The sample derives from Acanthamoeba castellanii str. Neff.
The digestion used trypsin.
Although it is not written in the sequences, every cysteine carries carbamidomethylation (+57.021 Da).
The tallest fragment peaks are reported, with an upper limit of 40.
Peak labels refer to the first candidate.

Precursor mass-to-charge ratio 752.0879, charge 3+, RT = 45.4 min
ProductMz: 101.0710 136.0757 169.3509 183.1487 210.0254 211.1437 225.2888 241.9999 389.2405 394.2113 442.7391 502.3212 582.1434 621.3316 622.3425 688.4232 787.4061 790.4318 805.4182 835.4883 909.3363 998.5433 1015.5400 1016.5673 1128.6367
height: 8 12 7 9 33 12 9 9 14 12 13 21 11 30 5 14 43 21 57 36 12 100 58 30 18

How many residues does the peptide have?
Peptide length = 21 residues.

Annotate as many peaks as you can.
y3	389.2405
y4	502.3212
y6	688.4232
y7	835.4883
y8	998.5433
b2	211.1437
b7	621.3316
b9	805.4182
b11	1015.5400
b12	1128.6367
b9-H2O	787.4061
a2	183.1487
imm(Q)	101.0710
imm(Y)	136.0757

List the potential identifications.
LPGAPGQPSPLLQYFSVLLEK
Probability correct: 98%

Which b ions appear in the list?
b2, b7, b9, b11 and b12.

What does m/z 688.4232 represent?
m/z: 688.4232 | Ion: y6 | Description: the last 6 residues (SVLLEK), charge 1+